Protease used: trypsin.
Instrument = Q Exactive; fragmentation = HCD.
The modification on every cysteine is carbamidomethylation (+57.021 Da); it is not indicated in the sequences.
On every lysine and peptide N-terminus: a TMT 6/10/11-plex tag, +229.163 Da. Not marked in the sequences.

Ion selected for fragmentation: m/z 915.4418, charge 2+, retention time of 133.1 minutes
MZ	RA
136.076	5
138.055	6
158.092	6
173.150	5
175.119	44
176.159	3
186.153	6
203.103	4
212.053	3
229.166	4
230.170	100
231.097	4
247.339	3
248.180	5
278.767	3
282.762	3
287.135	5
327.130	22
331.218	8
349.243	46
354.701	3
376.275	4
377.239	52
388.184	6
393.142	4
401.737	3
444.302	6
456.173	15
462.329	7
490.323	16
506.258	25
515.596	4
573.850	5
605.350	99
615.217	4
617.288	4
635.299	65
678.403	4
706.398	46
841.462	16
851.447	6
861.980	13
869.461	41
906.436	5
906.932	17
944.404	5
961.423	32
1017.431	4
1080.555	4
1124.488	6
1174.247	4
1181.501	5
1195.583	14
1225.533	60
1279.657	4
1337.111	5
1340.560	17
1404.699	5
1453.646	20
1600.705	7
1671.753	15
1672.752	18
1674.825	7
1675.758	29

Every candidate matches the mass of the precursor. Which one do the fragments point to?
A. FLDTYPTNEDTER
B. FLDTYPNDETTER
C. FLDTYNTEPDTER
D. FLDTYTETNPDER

The answer is B, FLDTYPNDETTER.

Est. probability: 0.99
Fragment ions: 136.08 is imm. Y; 158.09 is y1-NH3; 175.12 is y1; 203.10 is internal TT; 230.17 is cleaved tag; 231.10 is internal ET; 287.14 is y2-NH3; 327.13 is internal PND; 349.24 is a1; 377.24 is b1; 388.18 is y3-NH3; 456.17 is internal PNDE; 462.33 is a2; 490.32 is b2; 506.26 is y4; 605.35 is b3; 617.29 is y5-H2O; 635.30 is y5; 678.40 is a4; 706.40 is b4; 841.46 is a5; 851.45 is b5-H2O; 869.46 is b5; 906.44 is precursor-H2O 2+; 906.93 is precursor-NH3 2+; 944.40 is y8-NH3; 961.42 is y8; 1080.56 is b7; 1124.49 is y9; 1195.58 is b8; 1225.53 is y10; 1340.56 is y11; 1453.65 is y12